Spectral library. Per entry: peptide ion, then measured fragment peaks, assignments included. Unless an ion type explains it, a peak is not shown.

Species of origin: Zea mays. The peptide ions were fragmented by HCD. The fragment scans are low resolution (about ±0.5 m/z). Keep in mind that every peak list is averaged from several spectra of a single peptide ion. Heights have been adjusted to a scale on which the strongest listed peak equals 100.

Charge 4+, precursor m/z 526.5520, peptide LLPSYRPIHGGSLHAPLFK
136.06 17 immonium Y
147.18 32 y(1)
199.19 76 a(2)
294.23 32 y(2)
458.81 31 y(13)^3+
504.42 62 y(4)
505.38 16 y(4) M+1
574.50 26 b(5)
575.47 36 y(5)
594.20 37 y(16)^3+
626.54 100 y(17)^3+
687.60 78 y(13)^2+
712.51 18 y(6)
890.73 21 y(16)^2+
1026.64 21 y(10)
Estimated probability: 0.99